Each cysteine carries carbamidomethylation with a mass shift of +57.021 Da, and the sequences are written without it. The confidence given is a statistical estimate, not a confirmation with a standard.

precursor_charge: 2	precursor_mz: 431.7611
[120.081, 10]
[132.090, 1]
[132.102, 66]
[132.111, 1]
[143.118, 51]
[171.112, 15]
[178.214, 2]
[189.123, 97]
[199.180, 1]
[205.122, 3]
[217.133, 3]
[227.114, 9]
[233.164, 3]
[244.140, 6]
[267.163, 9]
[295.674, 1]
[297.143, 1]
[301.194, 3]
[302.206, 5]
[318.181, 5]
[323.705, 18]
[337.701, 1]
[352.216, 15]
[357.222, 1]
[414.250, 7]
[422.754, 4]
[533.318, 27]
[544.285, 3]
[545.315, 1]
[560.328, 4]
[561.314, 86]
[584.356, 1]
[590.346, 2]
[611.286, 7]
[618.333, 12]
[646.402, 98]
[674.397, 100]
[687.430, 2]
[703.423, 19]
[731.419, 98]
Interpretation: SRLGFLGL
Conf.: 0.99
Modifications: none
Precursor error: +0.5 ppm
Explained intensity: 81%
Cleavages seen: 5 of 7
Precursor neutral mass: 861.508 Da
Termini: one end was not made by the enzyme
Stretches of unproven order: S1-R2, G4-F5
Peak labels:
[120.081, 10] = immonium F
[132.090, 1] = none
[132.102, 66] = y1
[132.111, 1] = none
[143.118, 51] = none
[171.112, 15] = y2-H2O
[178.214, 2] = none
[189.123, 97] = y2
[199.180, 1] = none
[205.122, 3] = none
[217.133, 3] = none
[227.114, 9] = b2-NH3
[233.164, 3] = none
[244.140, 6] = b2
[267.163, 9] = none
[295.674, 1] = none
[297.143, 1] = none
[301.194, 3] = none
[302.206, 5] = y3
[318.181, 5] = internal LGF
[323.705, 18] = none
[337.701, 1] = b6++
[352.216, 15] = none
[357.222, 1] = b3
[414.250, 7] = none
[422.754, 4] = prec-H2O++
[533.318, 27] = a5
[544.285, 3] = b5-NH3
[545.315, 1] = none
[560.328, 4] = none
[561.314, 86] = b5
[584.356, 1] = none
[590.346, 2] = none
[611.286, 7] = none
[618.333, 12] = none
[646.402, 98] = a6
[674.397, 100] = b6
[687.430, 2] = none
[703.423, 19] = a7
[731.419, 98] = b7

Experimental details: Conditions of this sample: run type: standard; material: synthetic tryptic peptide pool. Fragmentation: HCD; instrument: Orbitrap Fusion ETD. Origin: chemical peptide synthesis.